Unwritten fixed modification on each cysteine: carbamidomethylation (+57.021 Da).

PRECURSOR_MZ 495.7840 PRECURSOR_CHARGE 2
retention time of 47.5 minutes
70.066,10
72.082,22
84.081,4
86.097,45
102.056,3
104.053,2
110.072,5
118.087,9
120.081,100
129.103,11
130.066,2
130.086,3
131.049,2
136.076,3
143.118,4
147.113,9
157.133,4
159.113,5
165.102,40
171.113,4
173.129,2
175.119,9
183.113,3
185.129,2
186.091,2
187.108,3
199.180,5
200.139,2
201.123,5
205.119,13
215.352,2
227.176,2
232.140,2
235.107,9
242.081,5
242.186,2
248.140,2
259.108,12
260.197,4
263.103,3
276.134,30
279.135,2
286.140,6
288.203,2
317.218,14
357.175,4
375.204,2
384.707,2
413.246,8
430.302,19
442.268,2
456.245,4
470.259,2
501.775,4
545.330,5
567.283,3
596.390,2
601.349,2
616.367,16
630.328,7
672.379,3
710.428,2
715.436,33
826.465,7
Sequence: FQVADIGLK
Assignment confidence: 0.99
Alternatives: none
Modified residues: none; Precursor mass error: -1.1 ppm; Intensity explained: 66%; Cleavages seen: 7 of 8; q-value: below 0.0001; Stretches of unproven order: F1-Q2
Fragment annotation: [(147.11, "y1"), (260.20, "y2"), (317.22, "y3"), (430.30, "y4"), (545.33, "y5"), (616.37, "y6"), (715.44, "y7"), (276.13, "b2"), (375.20, "b3"), (129.10, "y1-H2O"), (130.09, "y1-NH3"), (242.19, "y2-H2O"), (826.47, "y8-NH3"), (413.25, "y8-H2O^2+"), (259.11, "b2-NH3"), (248.14, "a2"), (143.12, "VA-CO internal"), (171.11, "VA internal"), (286.14, "VAD internal"), (357.18, "ADIG internal"), (72.08, "V immonium"), (84.08, "K-NH3 immonium"), (86.10, "L/I immonium"), (120.08, "F immonium")]

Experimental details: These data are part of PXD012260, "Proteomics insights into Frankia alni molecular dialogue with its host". The sample comes from Frankia alni ACN14a. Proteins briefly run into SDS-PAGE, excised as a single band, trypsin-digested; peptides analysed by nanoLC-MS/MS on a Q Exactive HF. Experimental condition: strain: ACN14a. Protease: trypsin.